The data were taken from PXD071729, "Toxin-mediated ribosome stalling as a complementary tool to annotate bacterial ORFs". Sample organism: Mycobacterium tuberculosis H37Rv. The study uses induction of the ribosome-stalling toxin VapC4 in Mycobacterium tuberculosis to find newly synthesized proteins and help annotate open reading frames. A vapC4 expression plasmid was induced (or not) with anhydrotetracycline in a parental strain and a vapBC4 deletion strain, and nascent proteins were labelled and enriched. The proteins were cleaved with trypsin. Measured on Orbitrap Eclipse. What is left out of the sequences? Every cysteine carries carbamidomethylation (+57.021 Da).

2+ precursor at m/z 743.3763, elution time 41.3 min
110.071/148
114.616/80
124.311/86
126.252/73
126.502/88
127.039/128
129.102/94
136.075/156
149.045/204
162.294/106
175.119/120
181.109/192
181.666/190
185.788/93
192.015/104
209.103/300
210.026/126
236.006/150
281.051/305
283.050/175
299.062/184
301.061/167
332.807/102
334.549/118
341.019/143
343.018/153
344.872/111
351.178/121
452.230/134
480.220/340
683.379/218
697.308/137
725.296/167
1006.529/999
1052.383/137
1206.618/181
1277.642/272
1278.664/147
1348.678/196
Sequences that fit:
#1 HAAAEPPEPPSAGVR (99%)
Modified residues: none
Elemental formula: C64H100N20O21
Calculated mass: 1484.7372 Da
Share of listed intensity explained: 44%
Bonds covered: 7 of 14
Organism: Mycobacterium tuberculosis
Measured neutral mass: 1484.738 Da
Residues the ladder does not order: P6-E8, P9-V14
Annotated peaks: 110.071 Imm-H, 175.119 y1, 181.109 a2, 209.103 b2, 351.178 b4, 480.220 b5, 683.379 y7, 1006.529 y10, 1206.618 y12, 1277.642 y13, 1348.678 y14